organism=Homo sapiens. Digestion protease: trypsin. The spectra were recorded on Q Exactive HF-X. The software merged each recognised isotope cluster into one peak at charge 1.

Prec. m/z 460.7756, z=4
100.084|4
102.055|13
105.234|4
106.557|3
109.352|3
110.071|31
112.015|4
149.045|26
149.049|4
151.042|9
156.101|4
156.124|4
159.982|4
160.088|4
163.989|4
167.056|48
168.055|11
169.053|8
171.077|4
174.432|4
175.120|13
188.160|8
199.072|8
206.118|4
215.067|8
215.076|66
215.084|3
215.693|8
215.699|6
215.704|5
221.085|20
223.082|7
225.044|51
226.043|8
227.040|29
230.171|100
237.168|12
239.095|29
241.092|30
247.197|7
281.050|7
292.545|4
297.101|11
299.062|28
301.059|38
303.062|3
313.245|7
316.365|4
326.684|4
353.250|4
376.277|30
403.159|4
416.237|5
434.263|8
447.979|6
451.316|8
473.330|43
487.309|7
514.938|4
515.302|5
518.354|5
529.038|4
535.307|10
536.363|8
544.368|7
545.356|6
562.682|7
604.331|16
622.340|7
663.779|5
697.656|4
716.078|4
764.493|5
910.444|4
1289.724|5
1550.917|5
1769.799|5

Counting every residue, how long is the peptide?
The peptide has 11 residues.

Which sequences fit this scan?
#1 [TMT6plex]-FGTSETSK[TMT6plex]APK[TMT6plex] 99%

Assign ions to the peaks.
[(102.055, "immonium E"), (230.171, "tag ion"), (237.168, "y2^2"), (376.277, "y1"), (434.263, "b2"), (451.316, "y4^2"), (473.330, "y2"), (535.307, "b3"), (544.368, "y3"), (545.356, "y6^2"), (604.331, "b4-H2O"), (622.340, "b4")]

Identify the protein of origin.
E3 SUMO-protein ligase RanBP2 (RANBP2, P49792), residues 1586 to 1596.

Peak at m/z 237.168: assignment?
It is y2^2 at m/z 237.168: the last 2 residues (PK), charge 2+.

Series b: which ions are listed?
b2, b3 and b4.

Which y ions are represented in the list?
y1, y2, y3, y4 and y6.